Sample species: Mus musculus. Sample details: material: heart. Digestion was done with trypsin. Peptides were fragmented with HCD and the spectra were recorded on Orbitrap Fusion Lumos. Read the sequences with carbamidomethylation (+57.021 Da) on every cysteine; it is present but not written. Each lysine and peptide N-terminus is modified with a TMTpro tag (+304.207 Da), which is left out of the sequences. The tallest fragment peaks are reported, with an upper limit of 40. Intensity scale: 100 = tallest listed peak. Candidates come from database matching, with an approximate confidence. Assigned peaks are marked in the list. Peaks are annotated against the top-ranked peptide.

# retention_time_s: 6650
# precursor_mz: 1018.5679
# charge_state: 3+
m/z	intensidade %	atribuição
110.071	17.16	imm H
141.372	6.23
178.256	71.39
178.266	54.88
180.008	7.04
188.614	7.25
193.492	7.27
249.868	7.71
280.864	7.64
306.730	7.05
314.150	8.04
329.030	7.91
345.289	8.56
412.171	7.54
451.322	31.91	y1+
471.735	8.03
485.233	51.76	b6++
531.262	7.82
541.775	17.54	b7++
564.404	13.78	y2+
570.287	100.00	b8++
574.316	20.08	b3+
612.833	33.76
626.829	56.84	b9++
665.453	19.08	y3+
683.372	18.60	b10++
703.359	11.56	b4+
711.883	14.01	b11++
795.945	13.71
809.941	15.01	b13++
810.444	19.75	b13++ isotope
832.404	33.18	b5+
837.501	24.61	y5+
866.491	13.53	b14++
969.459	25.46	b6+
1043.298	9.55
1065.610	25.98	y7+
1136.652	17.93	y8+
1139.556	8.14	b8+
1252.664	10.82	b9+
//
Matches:
#1 GPDEEHLGILGPVIWAEVGDTIK	0.99
Chemical formula: C127[13C]14H223N29[15N]4O41; Monoisotopic mass: 3052.6730 Da; Intensity explained: 67%; Bond coverage: 17 of 22; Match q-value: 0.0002; Protein match: Ceruloplasmin (Cp, Q61147); Organism: Mus musculus; Measured neutral mass: 3052.682 Da; Stretches of unproven order: G1-D3, P12-V13, E17-V18, G19-D20